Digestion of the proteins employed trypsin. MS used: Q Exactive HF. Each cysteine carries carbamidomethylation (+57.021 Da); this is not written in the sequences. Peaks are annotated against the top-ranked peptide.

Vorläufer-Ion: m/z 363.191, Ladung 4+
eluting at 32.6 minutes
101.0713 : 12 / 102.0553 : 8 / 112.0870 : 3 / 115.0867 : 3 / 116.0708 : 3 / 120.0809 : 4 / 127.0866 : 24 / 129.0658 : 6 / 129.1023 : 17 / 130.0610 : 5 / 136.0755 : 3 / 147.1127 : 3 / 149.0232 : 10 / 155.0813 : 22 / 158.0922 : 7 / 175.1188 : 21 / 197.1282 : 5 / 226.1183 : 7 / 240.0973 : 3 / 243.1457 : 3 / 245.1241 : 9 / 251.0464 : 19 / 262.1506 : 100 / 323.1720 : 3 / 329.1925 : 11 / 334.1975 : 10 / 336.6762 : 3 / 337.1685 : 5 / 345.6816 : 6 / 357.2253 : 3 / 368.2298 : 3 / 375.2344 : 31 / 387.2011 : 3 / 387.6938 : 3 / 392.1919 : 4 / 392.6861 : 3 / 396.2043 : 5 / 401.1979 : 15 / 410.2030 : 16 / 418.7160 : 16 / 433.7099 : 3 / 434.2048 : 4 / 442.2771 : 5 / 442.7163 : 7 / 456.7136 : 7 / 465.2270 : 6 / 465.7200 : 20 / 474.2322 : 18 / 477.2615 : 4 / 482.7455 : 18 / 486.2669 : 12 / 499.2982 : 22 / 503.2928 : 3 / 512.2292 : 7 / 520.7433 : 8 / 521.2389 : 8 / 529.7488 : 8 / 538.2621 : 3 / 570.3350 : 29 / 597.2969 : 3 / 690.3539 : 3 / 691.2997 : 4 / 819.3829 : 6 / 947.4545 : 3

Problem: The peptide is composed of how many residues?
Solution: 11 residues in total.

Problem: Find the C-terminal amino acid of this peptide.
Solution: R (arginine).

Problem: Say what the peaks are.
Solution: 175.1188 is y1 +R, 262.1506 is y2 +S, 375.2344 is y3 +L, 503.2928 is y4 +Q, 690.3539 is b5, 345.6816 is b5^2, 410.2030 is b6^2 +E, 947.4545 is b7 +Q, 474.2322 is b7^2, 538.2621 is b8^2 +Q, 158.0922 is y1-NH3, 245.1241 is y2-NH3, 357.2253 is y3-H2O, 486.2669 is y4-NH3, 243.1457 is y4-H2O^2, 336.6762 is b5-H2O^2, 337.1685 is b5-NH3^2, 401.1979 is b6-H2O^2, 465.2270 is b7-H2O^2, 465.7200 is b7-NH3^2, 529.7488 is b8-NH3^2, 101.0713 is Q immonium, 102.0553 is E immonium, 112.0870 is R-NH3 immonium, 120.0809 is F immonium

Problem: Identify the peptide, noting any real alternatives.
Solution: KFREEEQQLSR, probability 0.99
Likely interfering peptide: GPAGLGPR, 2+, precursor 362.71. Ions: 155.0813 is b2, 226.1183 is b3, 329.1925 is y3, 442.2771 is y4, 499.2982 is y5, 570.3350 is y6